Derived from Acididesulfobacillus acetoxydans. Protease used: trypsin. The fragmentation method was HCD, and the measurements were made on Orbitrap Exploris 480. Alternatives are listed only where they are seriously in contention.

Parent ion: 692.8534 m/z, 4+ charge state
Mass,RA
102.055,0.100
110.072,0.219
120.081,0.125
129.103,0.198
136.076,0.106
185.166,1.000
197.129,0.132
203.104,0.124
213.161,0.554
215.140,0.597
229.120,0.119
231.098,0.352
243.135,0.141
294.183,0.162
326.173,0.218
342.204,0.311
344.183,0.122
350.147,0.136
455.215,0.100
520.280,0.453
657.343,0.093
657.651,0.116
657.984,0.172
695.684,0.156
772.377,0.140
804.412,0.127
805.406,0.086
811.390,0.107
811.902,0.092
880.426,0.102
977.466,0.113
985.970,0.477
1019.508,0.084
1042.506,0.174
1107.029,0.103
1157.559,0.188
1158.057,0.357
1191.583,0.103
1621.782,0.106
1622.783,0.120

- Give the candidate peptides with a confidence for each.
  LVEITELPDHPWFTASQFHPEFK
Probability: 99%

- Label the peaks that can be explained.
  m/z 294.183: y2
m/z 520.280: y4
m/z 657.343: y5
m/z 804.412: y6
m/z 1019.508: y8
m/z 1191.583: y10
m/z 1621.782: y13
m/z 811.390: y13++
m/z 985.970: y16++
m/z 657.651: y16+++
m/z 1042.506: y17++
m/z 1107.029: y18++
m/z 1157.559: y19++
m/z 213.161: b2
m/z 342.204: b3
m/z 129.103: y1-H2O
m/z 977.466: y16-NH3++
m/z 185.166: a2
m/z 197.129: IT-H2O internal
m/z 203.104: TE-CO internal
m/z 215.140: IT internal
m/z 229.120: VE internal
m/z 231.098: TE internal
m/z 243.135: EI internal
m/z 326.173: LPD internal
m/z 344.183: EIT internal
m/z 350.147: PDH internal
m/z 455.215: ELPD internal
m/z 102.055: immonium E
m/z 110.072: immonium H
m/z 120.081: immonium F
m/z 657.984: y16+++ isotope
m/z 1158.057: y19++ isotope
m/z 1622.783: y13 isotope

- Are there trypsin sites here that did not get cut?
  It has none.

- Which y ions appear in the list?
  y2, y4, y5, y6, y8, y10, y13, y16, y17, y18 and y19.

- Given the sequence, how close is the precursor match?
  Taking 692.8484 as the calculated m/z, the error equals +7.2 ppm.